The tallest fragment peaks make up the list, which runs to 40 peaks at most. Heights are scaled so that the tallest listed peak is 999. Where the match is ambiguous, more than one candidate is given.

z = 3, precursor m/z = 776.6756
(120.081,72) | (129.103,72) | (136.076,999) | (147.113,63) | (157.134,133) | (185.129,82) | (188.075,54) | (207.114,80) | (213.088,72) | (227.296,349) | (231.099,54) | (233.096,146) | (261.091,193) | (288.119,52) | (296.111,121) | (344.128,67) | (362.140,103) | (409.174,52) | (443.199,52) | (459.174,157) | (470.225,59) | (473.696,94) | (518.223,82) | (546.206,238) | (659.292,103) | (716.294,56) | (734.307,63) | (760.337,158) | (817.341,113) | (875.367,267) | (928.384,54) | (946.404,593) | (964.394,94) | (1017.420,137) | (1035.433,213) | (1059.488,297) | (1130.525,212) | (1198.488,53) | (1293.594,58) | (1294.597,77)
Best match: METVGSETEAYAIADTISYC[Methylthio]K
How sure: 0.99
Molecular formula: C98H154N22O37S3
Precursor mass error: +1.8 ppm
Intensity explained: 87%
Bond coverage: 16 of 20
Peak annotations: {"y1-H2O": 129.103, "Imm-Y": 136.076, "y1": 147.113, "internal AI-CO": 157.134, "internal AI": 185.129, "internal ET-H2O": 213.088, "internal ET": 231.099, "a2": 233.096, "b2": 261.091, "internal ADT": 288.119, "y2": 296.111, "b3-H2O": 344.128, "b3": 362.140, "b4-H2O": 443.199, "y3": 459.174, "b5": 518.223, "y4": 546.206, "y5": 659.292, "b7-H2O": 716.294, "b7": 734.307, "y6": 760.337, "b8-H2O": 817.341, "y7": 875.367, "y8-H2O": 928.384, "y8": 946.404, "b9": 964.394, "b10-H2O": 1017.420, "b10": 1035.433, "y9": 1059.488, "y10": 1130.525, "b11": 1198.488, "y11": 1293.594, "y11 13C": 1294.597}

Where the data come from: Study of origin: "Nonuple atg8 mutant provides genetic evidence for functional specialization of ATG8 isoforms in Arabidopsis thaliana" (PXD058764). Source organism: Arabidopsis thaliana. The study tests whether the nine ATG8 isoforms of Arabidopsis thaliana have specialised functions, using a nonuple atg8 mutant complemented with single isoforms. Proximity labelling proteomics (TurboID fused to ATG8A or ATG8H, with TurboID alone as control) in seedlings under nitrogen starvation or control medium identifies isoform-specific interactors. Experimental condition: strain: Col-0; material: seedlings, 7-day-old; extract: streptavidin pull-down of biotinylated proteins, on-bead trypsin digest. Digested with trypsin. Fragment spectra were generated by HCD and measured on Orbitrap Exploris 480.